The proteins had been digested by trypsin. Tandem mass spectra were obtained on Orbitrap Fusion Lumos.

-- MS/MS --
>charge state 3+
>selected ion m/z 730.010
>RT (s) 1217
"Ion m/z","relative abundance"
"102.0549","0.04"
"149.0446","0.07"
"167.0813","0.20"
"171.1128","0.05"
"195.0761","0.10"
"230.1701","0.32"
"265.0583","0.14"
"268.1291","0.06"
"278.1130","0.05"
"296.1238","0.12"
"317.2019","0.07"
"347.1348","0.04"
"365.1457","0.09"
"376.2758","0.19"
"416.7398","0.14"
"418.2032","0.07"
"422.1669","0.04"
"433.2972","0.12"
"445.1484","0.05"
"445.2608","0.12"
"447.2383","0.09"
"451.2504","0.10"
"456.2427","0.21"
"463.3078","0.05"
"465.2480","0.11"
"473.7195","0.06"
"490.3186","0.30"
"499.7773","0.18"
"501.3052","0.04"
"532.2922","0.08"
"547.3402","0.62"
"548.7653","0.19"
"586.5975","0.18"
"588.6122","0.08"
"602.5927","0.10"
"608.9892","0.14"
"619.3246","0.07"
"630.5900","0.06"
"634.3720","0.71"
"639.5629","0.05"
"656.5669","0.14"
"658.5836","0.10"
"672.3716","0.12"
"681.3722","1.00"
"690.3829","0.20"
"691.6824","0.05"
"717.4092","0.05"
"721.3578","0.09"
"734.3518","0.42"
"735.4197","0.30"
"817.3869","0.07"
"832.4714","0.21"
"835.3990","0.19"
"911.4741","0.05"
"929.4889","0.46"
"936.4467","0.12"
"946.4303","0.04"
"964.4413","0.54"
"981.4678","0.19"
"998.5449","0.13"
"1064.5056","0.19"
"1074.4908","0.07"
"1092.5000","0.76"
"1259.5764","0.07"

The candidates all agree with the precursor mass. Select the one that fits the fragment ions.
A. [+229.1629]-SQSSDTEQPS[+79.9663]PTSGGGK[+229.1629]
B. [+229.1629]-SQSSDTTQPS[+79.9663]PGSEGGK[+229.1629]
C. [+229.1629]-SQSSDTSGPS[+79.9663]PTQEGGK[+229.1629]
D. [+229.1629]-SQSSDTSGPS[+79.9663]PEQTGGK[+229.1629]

Answer: A ([+229.1629]-SQSSDTEQPS[+79.9663]PTSGGGK[+229.1629]). Matches (b and y ions) = 17 for A, 11 for B, 9 for C and 9 for D.

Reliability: 99%
Peaks accounted for: 1092.50 is b8, 634.37 is y5, 547.34 is y4, 964.44 is b7, 734.35 is b5, 230.17 is whole tag, 735.42 is y6, 490.32 is y3, 832.47 is y7, 376.28 is y1, 981.47 is y8-H2O, 548.77 is y9^2+, 835.40 is b6, 1064.51 is a8, 499.78 is y9-H3PO4^2+, 416.74 is y7^2+, 265.06 is PS[+79.9663] internal, 998.54 is y9-H3PO4, 936.45 is a7, 433.30 is y2, 445.26 is b2, 451.25 is y8-H3PO4^2+, 532.29 is b3, 317.20 is b1, 1074.49 is b8-H2O, 619.32 is b4, 817.39 is b6-H2O, 717.41 is y6-H2O, 946.43 is b7-H2O, 102.05 is immonium E